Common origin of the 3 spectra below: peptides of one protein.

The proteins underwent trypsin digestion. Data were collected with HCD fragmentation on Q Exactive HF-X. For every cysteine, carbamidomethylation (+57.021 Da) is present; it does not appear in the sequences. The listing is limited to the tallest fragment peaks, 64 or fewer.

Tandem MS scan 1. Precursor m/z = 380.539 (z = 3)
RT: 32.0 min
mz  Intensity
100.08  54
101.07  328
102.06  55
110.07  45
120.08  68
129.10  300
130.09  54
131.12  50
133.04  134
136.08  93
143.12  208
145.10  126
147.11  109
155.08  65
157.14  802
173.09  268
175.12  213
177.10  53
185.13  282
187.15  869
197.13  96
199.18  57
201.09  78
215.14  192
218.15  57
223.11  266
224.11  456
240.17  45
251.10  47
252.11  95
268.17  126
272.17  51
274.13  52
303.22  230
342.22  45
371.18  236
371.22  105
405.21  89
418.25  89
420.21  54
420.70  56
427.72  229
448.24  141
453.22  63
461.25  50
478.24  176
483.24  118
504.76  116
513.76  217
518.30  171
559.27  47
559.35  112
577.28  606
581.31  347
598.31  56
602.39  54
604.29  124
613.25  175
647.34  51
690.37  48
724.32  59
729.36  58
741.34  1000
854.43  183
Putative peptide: LATICYDRK, 0.99
Fragment matches: 147.11 (y1+), 303.22 (y2+), 418.25 (y3+), 581.31 (y4+), 741.34 (y5+), 371.18 (y5++), 854.43 (y6+), 427.72 (y6++), 478.24 (y7++), 513.76 (y8++), 185.13 (b2+), 129.10 (y1-H2O+), 130.09 (y1-NH3+), 724.32 (y5-NH3+), 504.76 (y8-H2O++), 268.17 (b3-H2O+), 157.14 (a2+), 133.04 (imm. C(cam)), 136.08 (imm. Y)

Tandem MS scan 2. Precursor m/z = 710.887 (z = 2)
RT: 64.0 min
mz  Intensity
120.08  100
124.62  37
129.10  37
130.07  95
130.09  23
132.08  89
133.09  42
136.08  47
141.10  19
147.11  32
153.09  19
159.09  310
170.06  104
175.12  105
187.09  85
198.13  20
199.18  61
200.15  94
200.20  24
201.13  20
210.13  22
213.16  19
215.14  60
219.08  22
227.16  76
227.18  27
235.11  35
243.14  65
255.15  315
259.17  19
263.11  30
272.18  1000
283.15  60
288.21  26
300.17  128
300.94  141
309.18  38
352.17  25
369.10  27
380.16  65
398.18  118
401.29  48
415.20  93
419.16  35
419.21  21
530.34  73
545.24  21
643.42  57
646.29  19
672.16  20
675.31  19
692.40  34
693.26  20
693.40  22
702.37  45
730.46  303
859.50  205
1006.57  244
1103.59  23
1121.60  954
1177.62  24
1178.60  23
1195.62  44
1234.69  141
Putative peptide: WIDFESIELLR, 0.99
Fragment matches: 175.12 (y1+), 288.21 (y2+), 401.29 (y3+), 530.34 (y4+), 643.42 (y5+), 730.46 (y6+), 859.50 (y7+), 1006.57 (y8+), 1121.60 (y9+), 1234.69 (y10+), 300.17 (b2+), 415.20 (b3+), 1103.59 (y9-H2O+), 272.18 (a2+), 702.37 (precursor-NH3++), 199.18 (internal LL-CO), 215.14 (internal IE-CO), 227.18 (internal LL), 243.14 (internal IE), 120.08 (imm. F), 159.09 (imm. W)

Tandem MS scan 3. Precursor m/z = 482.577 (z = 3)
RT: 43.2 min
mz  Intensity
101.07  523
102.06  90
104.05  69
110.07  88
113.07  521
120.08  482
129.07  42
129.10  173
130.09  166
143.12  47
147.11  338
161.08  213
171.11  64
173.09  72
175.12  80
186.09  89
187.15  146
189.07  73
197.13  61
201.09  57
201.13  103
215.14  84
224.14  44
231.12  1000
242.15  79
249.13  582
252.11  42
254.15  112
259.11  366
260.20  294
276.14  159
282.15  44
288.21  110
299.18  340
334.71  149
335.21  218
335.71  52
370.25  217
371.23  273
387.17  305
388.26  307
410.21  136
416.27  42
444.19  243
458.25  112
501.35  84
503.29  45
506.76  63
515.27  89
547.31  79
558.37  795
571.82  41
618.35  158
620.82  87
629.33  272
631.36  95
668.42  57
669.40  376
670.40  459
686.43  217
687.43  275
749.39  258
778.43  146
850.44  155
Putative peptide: GMDINHFQQSLR, 0.98
Fragment matches: 175.12 (y1+), 288.21 (y2+), 631.36 (y5+), 778.43 (y6+), 458.25 (y7++), 515.27 (y8++), 571.82 (y9++), 629.33 (y10++), 189.07 (b2+), 506.76 (y8-NH3++), 620.82 (y10-NH3++), 161.08 (a2+), 101.07 (imm. Q), 104.05 (imm. M), 110.07 (imm. H), 120.08 (imm. F)
Probably mixed in: ITMAMIQR [z=2] - 215.14 (b2+), 416.27 (y3+), 547.31 (y4+), 618.35 (y5+), 749.39 (y6+), 850.44 (y7+)

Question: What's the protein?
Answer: Uncharacterized protein (RAK27_03015, A0AAW9JY48, Carnobacterium maltaromaticum).

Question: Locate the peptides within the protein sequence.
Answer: GMDINHFQQSLR (21-32), WIDFESIELLR (82-92), LATICYDRK (230-238).

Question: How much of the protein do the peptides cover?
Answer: 13%, that is 32 of 254 residues.